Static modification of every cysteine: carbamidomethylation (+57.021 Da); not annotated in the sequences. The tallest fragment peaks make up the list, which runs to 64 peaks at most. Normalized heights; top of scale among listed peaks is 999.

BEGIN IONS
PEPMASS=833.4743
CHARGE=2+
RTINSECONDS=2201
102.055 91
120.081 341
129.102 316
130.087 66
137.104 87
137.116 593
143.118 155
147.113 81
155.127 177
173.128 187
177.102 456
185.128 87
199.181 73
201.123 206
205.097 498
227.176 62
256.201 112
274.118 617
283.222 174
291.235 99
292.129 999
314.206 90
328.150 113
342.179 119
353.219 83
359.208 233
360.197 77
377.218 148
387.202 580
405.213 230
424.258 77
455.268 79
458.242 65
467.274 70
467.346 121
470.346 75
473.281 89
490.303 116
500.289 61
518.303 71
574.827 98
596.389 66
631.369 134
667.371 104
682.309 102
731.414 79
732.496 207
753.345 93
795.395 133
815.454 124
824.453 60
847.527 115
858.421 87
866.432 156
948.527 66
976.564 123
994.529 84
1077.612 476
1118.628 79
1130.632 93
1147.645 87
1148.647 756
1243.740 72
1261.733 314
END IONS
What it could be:
- QYILATGTYKPRVR [medium]
Ions assigned: 185.128 LA internal, 199.181 IL-CO internal, 227.176 IL internal, 274.118 b2-H2O, 292.129 b2, 377.218 a3, 387.202 b3-H2O, 405.213 b3, 500.289 b4-H2O, 574.827 y10²⁺, 631.369 y11²⁺, 976.564 y8, 1077.612 y9, 1130.632 y10-H2O, 1148.647 y10, 1261.733 y11

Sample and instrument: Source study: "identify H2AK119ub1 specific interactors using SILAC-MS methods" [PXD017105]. The sample was sourced from Homo sapiens. The sample: strain: HEK293T; material: nuclear extract pull-down; extract: mononucleosome pull-down, in-gel digest; bait: H2AK119ub1 mononucleosome and unmodified H2A mononucleosome mixed. Proteolysis: trypsin. Spectra were acquired by HCD fragmentation; the instrument was Q Exactive.